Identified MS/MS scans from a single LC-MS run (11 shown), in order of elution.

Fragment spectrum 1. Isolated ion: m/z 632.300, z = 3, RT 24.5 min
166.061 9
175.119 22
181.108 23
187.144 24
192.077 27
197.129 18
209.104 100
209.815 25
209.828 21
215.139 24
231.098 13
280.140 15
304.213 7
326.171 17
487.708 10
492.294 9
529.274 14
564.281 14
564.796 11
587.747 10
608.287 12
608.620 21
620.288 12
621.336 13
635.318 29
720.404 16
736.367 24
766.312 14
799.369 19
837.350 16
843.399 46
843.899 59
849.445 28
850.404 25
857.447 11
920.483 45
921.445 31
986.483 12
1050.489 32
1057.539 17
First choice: AHAQQDDAHAEVEFVAR isolated at M+1
How sure: 99%
Other possibilities: nothing close
Monoisotopic mass: 1892.8765 Da; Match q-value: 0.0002
Ions assigned: 175.119 y(1); 492.294 y(4); 621.336 y(5); 720.404 y(6); 849.445 y(7); 920.483 y(8); 1057.539 y(9); 529.274 y(9) 2+; 564.796 y(10) 2+; 843.399 y(15) 2+; 608.287 y(16) 3+; 209.104 b(2); 280.140 b(3); 766.312 b(7); 837.350 b(8); 487.708 b(9) 2+; 587.747 b(11) 2+; 799.369 y(14)-NH3 2+; 181.108 a(2); 608.620 y(16) 3+ M+1; 843.899 y(15) 2+ M+1

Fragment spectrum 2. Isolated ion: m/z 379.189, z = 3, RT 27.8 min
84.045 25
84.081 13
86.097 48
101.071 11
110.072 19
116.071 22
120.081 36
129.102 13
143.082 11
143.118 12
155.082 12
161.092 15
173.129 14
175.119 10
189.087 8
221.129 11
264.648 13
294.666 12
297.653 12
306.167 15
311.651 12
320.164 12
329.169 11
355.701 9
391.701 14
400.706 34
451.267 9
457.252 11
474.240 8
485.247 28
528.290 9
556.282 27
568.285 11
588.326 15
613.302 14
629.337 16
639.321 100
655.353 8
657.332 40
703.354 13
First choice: STFPN(+0.98)HYIR
How sure: 99%
Other possibilities: nothing close
Monoisotopic mass: 1134.5458 Da; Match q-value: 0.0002
Ions assigned: 175.119 y(1); 451.267 y(3); 588.326 y(4); 294.666 y(4) 2+; 703.354 y(5); 400.706 y(6) 2+; 474.240 y(7) 2+; 189.087 b(2); 161.092 a(2); 568.285 prec 2+; 86.097 imm(L/I); 110.072 imm(H); 120.081 imm(F)

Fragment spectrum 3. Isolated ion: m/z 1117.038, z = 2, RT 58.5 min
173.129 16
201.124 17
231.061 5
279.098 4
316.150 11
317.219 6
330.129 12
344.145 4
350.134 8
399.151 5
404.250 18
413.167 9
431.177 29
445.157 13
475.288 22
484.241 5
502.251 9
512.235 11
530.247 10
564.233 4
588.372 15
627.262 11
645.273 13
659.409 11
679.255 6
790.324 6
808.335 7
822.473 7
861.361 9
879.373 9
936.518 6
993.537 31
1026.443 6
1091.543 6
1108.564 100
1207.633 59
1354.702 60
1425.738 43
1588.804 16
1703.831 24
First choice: SLDDVDYAFVN(+0.98)GNYALASGLK
How sure: 99%
Other possibilities: nothing close
Monoisotopic mass: 2232.0586 Da; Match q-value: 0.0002
Ions assigned: 317.219 y(3); 404.250 y(4); 475.288 y(5); 588.372 y(6); 659.409 y(7); 822.473 y(8); 936.518 y(9); 993.537 y(10); 1108.564 y(11); 1207.633 y(12); 1354.702 y(13); 1425.738 y(14); 1588.804 y(15); 1703.831 y(16); 201.124 b(2); 316.150 b(3); 431.177 b(4); 530.247 b(5); 645.273 b(6); 808.335 b(7); 879.373 b(8); 1026.443 b(9); 1091.543 y(11)-NH3; 413.167 b(4)-H2O; 512.235 b(5)-H2O; 627.262 b(6)-H2O; 790.324 b(7)-H2O; 861.361 b(8)-H2O; 173.129 a(2); 502.251 a(5); 231.061 DD internal; 279.098 DY internal; 330.129 DDV internal; 344.145 LDD internal; 350.134 DYA internal; 445.157 DDVD internal

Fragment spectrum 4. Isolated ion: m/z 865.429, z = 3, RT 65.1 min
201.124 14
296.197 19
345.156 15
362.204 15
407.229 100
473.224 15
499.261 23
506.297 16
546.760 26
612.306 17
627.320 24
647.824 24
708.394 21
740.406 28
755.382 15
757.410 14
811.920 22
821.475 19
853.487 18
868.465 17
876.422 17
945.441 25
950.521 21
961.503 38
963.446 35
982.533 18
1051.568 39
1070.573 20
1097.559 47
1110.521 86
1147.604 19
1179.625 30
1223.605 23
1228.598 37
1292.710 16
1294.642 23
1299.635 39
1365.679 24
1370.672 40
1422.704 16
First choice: RFSLEGGESFIAAMDELIQHAGSK isolated at M+1
How sure: 99%
Other possibilities: nothing close
Monoisotopic mass: 2592.2642 Da; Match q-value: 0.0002
Ions assigned: 362.204 y(4); 499.261 y(5); 627.320 y(6); 740.406 y(7); 853.487 y(8); 982.533 y(9); 1097.559 y(10); 1228.598 y(11); 1299.635 y(12); 1370.672 y(13); 876.422 b(8); 963.446 b(9); 1110.521 b(10); 1223.605 b(11); 612.306 b(11) 2+; 1294.642 b(12); 647.824 b(12) 2+; 1365.679 b(13); 945.441 b(9)-H2O; 473.224 b(9)-H2O 2+; 546.760 b(10)-H2O 2+; 201.124 SL internal

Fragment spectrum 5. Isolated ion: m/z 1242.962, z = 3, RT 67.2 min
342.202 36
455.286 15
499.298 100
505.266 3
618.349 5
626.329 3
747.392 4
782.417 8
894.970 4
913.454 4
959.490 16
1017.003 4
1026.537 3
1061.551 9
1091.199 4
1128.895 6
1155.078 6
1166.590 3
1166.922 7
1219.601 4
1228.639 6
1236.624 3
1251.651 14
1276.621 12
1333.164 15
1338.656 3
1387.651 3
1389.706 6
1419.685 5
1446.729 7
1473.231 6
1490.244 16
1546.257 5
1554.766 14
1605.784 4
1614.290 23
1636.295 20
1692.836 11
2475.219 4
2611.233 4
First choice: DLILYESNIINEYIDERFPHPQLMPADPVQR isolated at M+1
How sure: 99%
Other possibilities: nothing close
Monoisotopic mass: 3724.8559 Da; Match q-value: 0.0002
Ions assigned: 499.298 y(4); 782.417 y(7); 913.454 y(8); 1026.537 y(9); 1251.651 y(11); 626.329 y(11) 2+; 894.970 y(15) 2+; 959.490 y(16) 2+; 1017.003 y(17) 2+; 1155.078 y(19) 2+; 1219.601 y(20) 2+; 1276.621 y(21) 2+; 1333.164 y(22) 2+; 1389.706 y(23) 2+; 1446.729 y(24) 2+; 1490.244 y(25) 2+; 1554.766 y(26) 2+; 1636.295 y(27) 2+; 1692.836 y(28) 2+; 1128.895 y(28) 3+; 1166.590 y(29) 3+; 342.202 b(3); 455.286 b(4); 618.349 b(5); 747.392 b(6); 1061.551 b(9); 2475.219 b(20); 1614.290 b(27) 2+; 505.266 y(9)-NH3 2+; 1546.257 y(26)-NH3 2+; 1605.784 b(27)-NH3 2+; 1236.624 prec-H2O 3+; 1166.922 y(29) 3+ M+1

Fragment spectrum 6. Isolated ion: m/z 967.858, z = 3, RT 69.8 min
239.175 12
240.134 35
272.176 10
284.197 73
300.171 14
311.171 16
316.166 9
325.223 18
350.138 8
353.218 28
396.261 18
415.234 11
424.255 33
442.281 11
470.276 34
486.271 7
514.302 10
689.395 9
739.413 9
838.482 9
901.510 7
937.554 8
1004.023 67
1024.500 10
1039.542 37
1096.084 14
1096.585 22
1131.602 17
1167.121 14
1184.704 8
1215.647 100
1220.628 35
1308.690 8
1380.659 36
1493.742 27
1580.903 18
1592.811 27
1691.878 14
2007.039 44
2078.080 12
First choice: GIIWPAAIAPFAVVIC(+57.02)PVGYDRSEAVK isolated at M+2
How sure: 99%
Other possibilities: nothing close
Monoisotopic mass: 2898.5466 Da; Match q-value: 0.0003
Ions assigned: 689.395 y(6); 1024.500 y(9); 1220.628 y(11); 1380.659 y(12); 1493.742 y(13); 1592.811 y(14); 1691.878 y(15); 2007.039 y(18); 1004.023 y(18) 2+; 2078.080 y(19); 1039.542 y(19) 2+; 1096.084 y(20) 2+; 1131.602 y(21) 2+; 1167.121 y(22) 2+; 1215.647 y(23) 2+; 1308.690 y(24) 2+; 284.197 b(3); 470.276 b(4); 442.281 a(4); 240.134 PAA internal; 272.176 IW-CO internal; 300.171 IW internal; 316.166 APF internal; 353.218 PAAI internal; 415.234 PFAV internal; 424.255 PAAIA internal; 514.302 PFAVV internal; 1096.585 y(20) 2+ M+1

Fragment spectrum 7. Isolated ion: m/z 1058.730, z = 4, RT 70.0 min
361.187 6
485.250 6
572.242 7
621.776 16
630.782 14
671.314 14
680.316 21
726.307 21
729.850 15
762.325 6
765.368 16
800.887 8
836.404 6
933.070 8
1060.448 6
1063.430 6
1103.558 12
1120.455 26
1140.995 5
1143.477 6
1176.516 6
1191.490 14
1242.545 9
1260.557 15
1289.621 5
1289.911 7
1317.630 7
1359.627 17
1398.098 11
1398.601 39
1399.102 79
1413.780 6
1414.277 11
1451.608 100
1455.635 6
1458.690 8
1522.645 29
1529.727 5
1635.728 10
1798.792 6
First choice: LEEHGAMEYTVVVAAAASDSAAMQYLAPYAGC(+57.02)TMGEYFR isolated at M+1
How sure: 90%
Other possibilities: nothing close
Monoisotopic mass: 4229.8843 Da; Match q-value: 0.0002
Ions assigned: 485.250 y(3); 671.314 y(5); 1063.430 y(8); 1120.455 y(9); 1191.490 y(10); 1451.608 y(12); 726.307 y(12) 2+; 1522.645 y(13); 1635.728 y(14); 1798.792 y(15); 1060.448 b(9); 1260.557 b(11); 630.782 b(11) 2+; 1359.627 b(12); 680.316 b(12) 2+; 1458.690 b(13); 729.850 b(13) 2+; 1529.727 b(14); 765.368 b(14) 2+; 800.887 b(15) 2+; 836.404 b(16) 2+; 1143.477 b(10)-H2O; 572.242 b(10)-H2O 2+; 1242.545 b(11)-H2O; 621.776 b(11)-H2O 2+

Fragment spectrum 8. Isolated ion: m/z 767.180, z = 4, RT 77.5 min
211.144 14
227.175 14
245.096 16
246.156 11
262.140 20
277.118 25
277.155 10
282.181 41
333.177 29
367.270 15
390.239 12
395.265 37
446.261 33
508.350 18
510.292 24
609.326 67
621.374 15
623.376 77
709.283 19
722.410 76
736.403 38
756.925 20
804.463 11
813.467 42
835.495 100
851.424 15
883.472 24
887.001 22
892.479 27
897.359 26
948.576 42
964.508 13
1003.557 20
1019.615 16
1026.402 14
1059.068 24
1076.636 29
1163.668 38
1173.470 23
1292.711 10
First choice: IPAILDPN(+0.98)GPGGKPLALFESGAILLYLADK isolated at M+1
How sure: 90%
Other possibilities: nothing close
Monoisotopic mass: 3063.6896 Da
Ions assigned: 262.140 y(2); 333.177 y(3); 446.261 y(4); 609.326 y(5); 722.410 y(6); 835.495 y(7); 948.576 y(8); 1019.615 y(9); 1076.636 y(10); 1163.668 y(11); 1292.711 y(12); 211.144 b(2); 282.181 b(3); 395.265 b(4); 508.350 b(5); 623.376 b(6); 892.479 b(9); 756.925 b(16) 2+; 813.467 b(17) 2+; 887.001 b(18) 2+; 1059.068 b(22) 2+; 804.463 b(17)-H2O 2+; 367.270 a(4); 227.175 IL internal; 277.118 FE internal; 277.155 LY internal; 390.239 LLY internal; 510.292 PAILD internal

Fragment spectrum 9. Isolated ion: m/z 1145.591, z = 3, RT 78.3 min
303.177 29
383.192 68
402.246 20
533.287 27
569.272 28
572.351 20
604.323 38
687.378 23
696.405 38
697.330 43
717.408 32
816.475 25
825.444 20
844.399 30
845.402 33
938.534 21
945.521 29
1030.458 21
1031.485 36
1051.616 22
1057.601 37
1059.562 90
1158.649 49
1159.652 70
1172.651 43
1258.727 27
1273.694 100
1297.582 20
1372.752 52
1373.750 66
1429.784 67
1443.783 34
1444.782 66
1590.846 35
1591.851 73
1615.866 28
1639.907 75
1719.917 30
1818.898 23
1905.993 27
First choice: LLSVAGDC(+57.02)SKPGIYEVEWGVTLNEVLAMVGAR isolated at M+1
How sure: 90%
Other possibilities: nothing close
Monoisotopic mass: 3432.7421 Da; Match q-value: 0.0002
Ions assigned: 303.177 y(3); 402.246 y(4); 533.287 y(5); 604.323 y(6); 717.408 y(7); 816.475 y(8); 945.521 y(9); 1059.562 y(10); 1172.651 y(11); 1273.694 y(12); 1372.752 y(13); 1429.784 y(14); 1615.866 y(15); 1818.898 b(17); 1373.750 y(13) M+1

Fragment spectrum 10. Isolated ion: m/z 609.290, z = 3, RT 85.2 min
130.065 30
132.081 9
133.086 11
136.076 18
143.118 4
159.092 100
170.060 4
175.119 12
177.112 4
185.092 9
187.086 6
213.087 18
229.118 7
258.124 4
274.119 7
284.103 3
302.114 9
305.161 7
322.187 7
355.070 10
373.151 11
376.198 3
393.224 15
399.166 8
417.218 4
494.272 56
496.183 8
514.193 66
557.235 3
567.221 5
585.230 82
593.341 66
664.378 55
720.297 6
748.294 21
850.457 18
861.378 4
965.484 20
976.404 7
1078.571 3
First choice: (+26.02)-ADWDAYLDWAVTAFR
How sure: 90%
Other possibilities: nothing close
Monoisotopic mass: 1824.8471 Da; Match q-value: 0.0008
Ions assigned: 175.119 y(1); 322.187 y(2); 393.224 y(3); 494.272 y(4); 593.341 y(5); 664.378 y(6); 850.457 y(7); 965.484 y(8); 1078.571 y(9); 213.087 b(2); 399.166 b(3); 514.193 b(4); 585.230 b(5); 748.294 b(6); 861.378 b(7); 976.404 b(8); 305.161 y(2)-NH3; 376.198 y(3)-NH3; 417.218 y(7)-NH3 2+; 496.183 b(4)-H2O; 567.221 b(5)-H2O; 185.092 a(2); 557.235 a(5); 720.297 a(6); 229.118 LD internal; 258.124 WA internal; 274.119 DW-CO internal; 302.114 DW internal; 373.151 WDA internal; 136.076 imm(Y); 159.092 imm(W)

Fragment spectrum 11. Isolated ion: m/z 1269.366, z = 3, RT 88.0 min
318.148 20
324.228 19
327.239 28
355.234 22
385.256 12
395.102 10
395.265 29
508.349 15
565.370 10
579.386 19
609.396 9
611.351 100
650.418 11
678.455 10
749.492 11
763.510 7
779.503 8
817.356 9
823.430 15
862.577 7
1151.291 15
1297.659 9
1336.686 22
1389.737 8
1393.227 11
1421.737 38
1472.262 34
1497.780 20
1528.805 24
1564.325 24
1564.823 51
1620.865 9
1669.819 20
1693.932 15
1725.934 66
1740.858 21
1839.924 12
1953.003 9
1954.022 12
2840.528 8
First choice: ALAVPLLALTGLSQYLEVLVAGDSIAQM(+15.99)KPDPEPLR isolated at M+1
How sure: 90%
Other possibilities: nothing close
Monoisotopic mass: 3804.0747 Da; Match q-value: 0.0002
Ions assigned: 385.256 y(3); 611.351 y(5); 823.430 y(7); 1297.659 y(11); 1497.780 y(13); 1669.819 y(15); 1740.858 y(16); 1839.924 y(17); 1953.003 y(18); 1336.686 y(24) 2+; 1393.227 y(25) 2+; 1421.737 y(26) 2+; 1472.262 y(27) 2+; 1528.805 y(28) 2+; 1564.325 y(29) 2+; 1620.865 y(30) 2+; 1725.934 y(32) 2+; 355.234 b(4); 565.370 b(6); 678.455 b(7); 749.492 b(8); 862.577 b(9); 1389.737 y(26)-CH4SO 2+; 1693.932 y(32)-CH4SO 2+; 327.239 a(4); 324.228 PLL internal; 395.265 PLLA internal; 508.349 PLLAL internal; 609.396 PLLALT internal; 1564.823 y(29) 2+ M+1; 1954.022 y(18) M+1

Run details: The biological material was derived from Cupriavidus necator H16. Recorded for this sample: strain: H16 (DSM 428); genome: GCA_000009285.2; material: whole cells; setting: chemostat steady state; medium: minimal medium, ammonium limitation (fructose carbon source); dilution rate: 0.25 per hour. The proteins were cleaved with trypsin. Measured on Q Exactive HF (HCD).